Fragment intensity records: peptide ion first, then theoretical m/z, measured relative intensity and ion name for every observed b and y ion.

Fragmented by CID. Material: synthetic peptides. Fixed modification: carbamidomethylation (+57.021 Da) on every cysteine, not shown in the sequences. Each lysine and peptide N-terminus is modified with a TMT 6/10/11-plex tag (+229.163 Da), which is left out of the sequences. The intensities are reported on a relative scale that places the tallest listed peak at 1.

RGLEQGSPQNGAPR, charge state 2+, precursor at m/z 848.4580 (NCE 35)
272.172=0.030 y2,343.209=0.045 y3,370.196=0.015 y7++,386.271=0.119 b1,400.230=0.060 y4
442.223=0.015 y9++,443.293=0.015 b2,479.269=0.075 b7++,506.252=0.030 y10++,514.273=0.149 y5
556.377=0.090 b3,591.825=0.060 b9++,648.847=0.179 b10++,655.826=0.030 y13++,677.357=0.194 b11++
685.419=0.672 b4,712.876=0.702 b12++,739.385=0.478 y7,761.402=0.433 b13++,813.478=0.179 b5
826.417=1.000 y8,870.500=0.060 b6,883.438=0.179 y9,957.531=0.149 b7,1011.497=0.821 y10
1054.584=0.030 b8,1140.539=0.060 y11,1182.643=0.045 b9,1253.623=0.045 y12,1296.686=0.164 b10
1310.645=0.761 y13,1353.707=0.075 b11,1424.744=0.373 b12,1521.797=0.179 b13

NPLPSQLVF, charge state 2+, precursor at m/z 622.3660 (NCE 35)
265.155=0.143 y2,344.213=0.143 b1,554.350=1.000 b3,690.382=0.714 y6,866.493=0.286 b6
979.577=0.571 b7

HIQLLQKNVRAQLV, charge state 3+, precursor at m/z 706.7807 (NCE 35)
231.170=0.033 y2,304.690=0.083 b3++,343.221=0.017 y6++,359.229=0.033 y3,361.232=0.117 b4++
367.229=0.200 b1,400.243=0.050 y7++,417.774=0.033 b5++,430.266=0.033 y4,480.313=0.183 b2
481.803=0.067 b6++,578.872=0.183 y8++,586.367=0.183 y5,608.372=0.233 b3,642.901=0.233 y9++
660.432=0.383 b7++,685.436=1.000 y6,699.443=0.050 y10++,717.453=0.133 b8++,721.456=0.117 b4
755.985=0.183 y11++,766.987=0.183 b9++,799.478=0.117 y7,820.014=0.533 y12++,834.540=0.117 b5
845.038=0.067 b10++,876.557=0.867 y13++,880.557=0.150 b11++,944.586=0.550 b12++,962.598=0.317 b6
1001.128=0.017 b13++,1156.736=0.067 y8,1284.795=0.050 y9,1397.879=0.050 y10

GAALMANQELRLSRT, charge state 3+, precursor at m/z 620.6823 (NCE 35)
373.238=0.556 y6++,429.266=0.333 b3,476.283=0.333 y4,501.788=0.222 y8++,542.350=1.000 b4
558.810=0.111 y9++,594.328=0.222 y10++,673.390=0.889 b5,692.882=0.445 b11++,744.428=0.445 b6
745.468=0.222 y6,749.424=0.222 b12++,751.909=0.222 y13++,787.428=0.111 y14++,792.940=0.445 b13++
858.471=0.333 b7,1115.572=0.222 b9,1116.612=0.111 y9

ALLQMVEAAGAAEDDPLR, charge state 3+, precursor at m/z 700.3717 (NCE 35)
288.203=0.022 y2,385.256=0.222 y3,408.198=0.056 y7++,414.291=0.033 b2,443.717=0.156 y8++
472.228=0.089 y9++,500.283=0.256 y4,527.375=0.044 b3,607.786=1.000 y12++,615.310=0.344 y5
655.434=0.355 b4,657.320=0.233 y13++,722.840=0.056 y14++,744.352=0.411 y6,786.474=0.089 b5
815.389=0.411 y7,885.543=0.111 b6,886.427=0.189 y8,899.954=0.033 y17++,943.448=0.344 y9
1014.485=0.111 y10,1085.522=0.056 y11,1156.660=0.078 b9,1213.681=0.033 b10,1284.718=0.011 b11
1355.755=0.011 b12